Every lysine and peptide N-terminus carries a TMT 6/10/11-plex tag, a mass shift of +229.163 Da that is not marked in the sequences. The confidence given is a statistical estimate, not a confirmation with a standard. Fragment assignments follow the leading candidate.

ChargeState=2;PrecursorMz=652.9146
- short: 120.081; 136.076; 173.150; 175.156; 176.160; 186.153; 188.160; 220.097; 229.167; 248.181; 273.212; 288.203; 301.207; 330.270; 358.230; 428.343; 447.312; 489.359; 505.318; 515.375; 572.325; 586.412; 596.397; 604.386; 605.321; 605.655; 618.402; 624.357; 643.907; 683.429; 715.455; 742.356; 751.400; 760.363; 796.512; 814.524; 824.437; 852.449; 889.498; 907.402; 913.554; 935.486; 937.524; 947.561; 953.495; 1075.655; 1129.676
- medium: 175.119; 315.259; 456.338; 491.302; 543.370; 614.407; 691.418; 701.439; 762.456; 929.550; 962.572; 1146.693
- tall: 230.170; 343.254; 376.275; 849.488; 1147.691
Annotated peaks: 376.275: y1; 491.302: y2; 604.386: y3; 691.418: y4; 762.456: y5; 849.488: y6; 962.572: y7; 343.254: b1; 456.338: b2; 543.370: b3; 614.407: b4; 701.439: b5; 814.524: b6; 929.550: b7; 596.397: b4-H2O; 683.429: b5-H2O; 796.512: b6-H2O; 315.259: a1; 428.343: a2; 515.375: a3; 586.412: a4; 643.907: precursor-H2O 2+; 230.170: cleaved tag
Leading candidate: LLSASIDK
Posterior probability: 99%
Molecular formula: C53[13C]8H107N11[15N]2O17; Monoisotopic mass: 1303.8117 Da; Error: +2.3 ppm; Matched intensity: 68%; Cleavages seen: 7 of 7; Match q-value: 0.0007; From protein: Elongator complex protein 2 (Elp2, Q7K4B3); Residues: 306-313

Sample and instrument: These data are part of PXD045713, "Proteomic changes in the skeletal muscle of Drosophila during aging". Material from Drosophila melanogaster was analysed. The peptides result from digestion with trypsin. Acquisition: HCD on Orbitrap Fusion.